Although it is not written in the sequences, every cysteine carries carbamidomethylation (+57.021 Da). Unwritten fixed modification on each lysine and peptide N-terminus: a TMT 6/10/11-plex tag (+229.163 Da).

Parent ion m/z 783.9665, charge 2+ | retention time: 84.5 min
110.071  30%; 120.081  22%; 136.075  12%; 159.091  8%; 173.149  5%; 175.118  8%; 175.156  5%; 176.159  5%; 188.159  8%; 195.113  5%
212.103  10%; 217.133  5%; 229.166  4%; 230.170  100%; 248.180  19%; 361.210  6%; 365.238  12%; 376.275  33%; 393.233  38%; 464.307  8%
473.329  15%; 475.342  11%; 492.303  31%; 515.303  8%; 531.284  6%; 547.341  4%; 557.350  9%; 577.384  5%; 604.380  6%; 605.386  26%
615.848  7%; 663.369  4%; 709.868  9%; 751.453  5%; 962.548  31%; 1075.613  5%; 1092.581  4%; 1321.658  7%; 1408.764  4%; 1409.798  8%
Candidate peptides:
1. YVLPNFEVK (99%)
Chemical formula: C70[13C]8H121N13[15N]2O18
Precursor error: -2.5 ppm
Explained intensity: 64%
Backbone bonds with an ion: 7 of 8
Order not fixed by the main ion series: P4-N5
Fragment ions: y1 376.28; y2 475.34; y3 604.38; y4 751.45; y6 962.55; b1 393.23; b2 492.30; b3 605.39; b7 1092.58; a1 365.24; a2 464.31; a3 577.38; int(PN) 212.10; immonium F 120.08; immonium Y 136.08; whole tag 230.17

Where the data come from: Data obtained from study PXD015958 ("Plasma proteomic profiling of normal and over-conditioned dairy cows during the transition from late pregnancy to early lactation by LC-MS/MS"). Biological source: Bos taurus. Sample conditions: strain: Holstein; material: blood plasma. Proteins were proteolysed with trypsin. Acquisition was done on Q Exactive Plus.